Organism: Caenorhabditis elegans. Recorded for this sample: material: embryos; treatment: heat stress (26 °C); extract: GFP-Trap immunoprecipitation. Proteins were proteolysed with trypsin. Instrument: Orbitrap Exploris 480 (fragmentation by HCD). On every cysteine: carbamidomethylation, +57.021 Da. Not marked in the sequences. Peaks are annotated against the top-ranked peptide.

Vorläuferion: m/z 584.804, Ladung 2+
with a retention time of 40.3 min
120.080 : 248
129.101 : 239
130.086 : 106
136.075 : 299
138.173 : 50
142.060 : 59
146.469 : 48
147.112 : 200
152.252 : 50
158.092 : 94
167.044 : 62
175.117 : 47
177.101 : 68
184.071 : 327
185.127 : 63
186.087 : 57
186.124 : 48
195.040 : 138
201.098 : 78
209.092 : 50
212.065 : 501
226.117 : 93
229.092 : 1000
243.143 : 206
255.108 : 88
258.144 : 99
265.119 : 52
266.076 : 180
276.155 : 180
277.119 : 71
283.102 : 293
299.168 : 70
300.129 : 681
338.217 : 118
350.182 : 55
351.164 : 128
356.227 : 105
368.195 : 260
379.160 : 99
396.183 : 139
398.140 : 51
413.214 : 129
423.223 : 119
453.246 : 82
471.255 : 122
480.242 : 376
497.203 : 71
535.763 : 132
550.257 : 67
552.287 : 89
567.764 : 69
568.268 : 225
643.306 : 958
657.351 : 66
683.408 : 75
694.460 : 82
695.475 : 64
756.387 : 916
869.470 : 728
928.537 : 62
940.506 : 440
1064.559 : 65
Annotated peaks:
y1: 147.112
y2: 276.155
y3: 423.223
y4: 480.242
y5: 643.306
y6: 756.387
y7: 869.470
y8: 940.506
b2: 229.092
b3: 300.129
b4: 413.214
y1-H2O: 129.101
y1-NH3: 130.086
y2-H2O: 258.144
b2-NH3: 212.065
b3-NH3: 283.102
b4-NH3: 396.183
a2: 201.098
int. NA-CO: 158.092
int. AL: 185.127
int. NA: 186.087
int. FE: 277.119
int. NAL: 299.168
int. YGFE: 497.203
imm F: 120.080
imm Y: 136.075
Match: NNALIYGFEK (99%)
Calculated monoisotopic mass: 1167.5924 Da | Explained intensity: 69% | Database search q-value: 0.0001 | From protein: Double-stranded RNA-specific adenosine deaminase adr-2 (adr-2, Q22618) | Position in protein: 141-150 | Taxon: Caenorhabditis elegans | Precursor neutral mass: 1167.593 Da | Order taken from the database: none